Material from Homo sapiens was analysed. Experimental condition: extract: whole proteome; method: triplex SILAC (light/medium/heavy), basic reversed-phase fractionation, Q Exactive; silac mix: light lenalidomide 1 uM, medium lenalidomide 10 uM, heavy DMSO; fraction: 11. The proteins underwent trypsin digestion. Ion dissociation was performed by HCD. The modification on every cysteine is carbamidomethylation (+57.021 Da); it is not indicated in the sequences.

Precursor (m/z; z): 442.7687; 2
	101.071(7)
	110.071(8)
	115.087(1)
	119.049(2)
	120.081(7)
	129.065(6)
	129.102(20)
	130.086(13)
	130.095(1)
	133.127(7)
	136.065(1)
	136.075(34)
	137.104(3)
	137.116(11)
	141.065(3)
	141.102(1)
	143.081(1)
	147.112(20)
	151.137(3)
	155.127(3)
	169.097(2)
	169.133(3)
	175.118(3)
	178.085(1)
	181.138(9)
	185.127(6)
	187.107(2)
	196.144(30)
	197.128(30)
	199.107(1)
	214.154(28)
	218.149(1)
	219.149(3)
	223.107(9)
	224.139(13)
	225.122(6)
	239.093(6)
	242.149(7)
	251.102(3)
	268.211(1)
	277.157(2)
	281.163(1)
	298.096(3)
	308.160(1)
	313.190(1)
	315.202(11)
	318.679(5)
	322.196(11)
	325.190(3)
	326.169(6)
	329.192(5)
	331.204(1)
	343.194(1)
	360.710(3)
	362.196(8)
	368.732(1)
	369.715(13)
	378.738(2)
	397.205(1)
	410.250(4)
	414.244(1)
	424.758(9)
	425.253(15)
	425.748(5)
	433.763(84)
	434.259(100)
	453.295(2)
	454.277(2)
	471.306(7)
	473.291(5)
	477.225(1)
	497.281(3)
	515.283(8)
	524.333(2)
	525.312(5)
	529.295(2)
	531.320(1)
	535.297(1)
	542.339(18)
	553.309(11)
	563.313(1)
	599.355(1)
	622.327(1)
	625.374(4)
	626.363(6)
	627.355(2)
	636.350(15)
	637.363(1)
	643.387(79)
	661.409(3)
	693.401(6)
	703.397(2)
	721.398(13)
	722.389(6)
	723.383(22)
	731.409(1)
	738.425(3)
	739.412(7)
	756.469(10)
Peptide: QLTARPAK (prob. 99%)
PTMs: none | Precursor mass error: -1.2 ppm | Intensity explained: 60% | Bonds covered: 7 of 7 | Order not fixed by the main ion series: none
Fragment annotation: 147.112 y1, 218.149 y2, 315.202 y3, 471.306 y4, 542.339 y5, 643.387 y6, 322.196 y6²⁺, 756.469 y7, 378.738 y7²⁺, 242.149 b2, 343.194 b3, 738.425 b7, 369.715 b7²⁺, 129.102 y1-H2O, 130.086 y1-NH3, 453.295 y4-H2O, 454.277 y4-NH3, 525.312 y5-NH3, 625.374 y6-H2O, 626.363 y6-NH3, 313.190 y6-H2O²⁺, 224.139 b2-H2O, 225.122 b2-NH3, 325.190 b3-H2O, 326.169 b3-NH3, 397.205 b4-NH3, 553.309 b5-NH3, 277.157 b5-NH3²⁺, 721.398 b7-NH3, 360.710 b7-H2O²⁺, 101.071 a1, 214.154 a2, 433.763 parent-H2O²⁺, 434.259 parent-NH3²⁺, 141.102 internal PA-CO, 169.097 internal PA, 329.192 internal TAR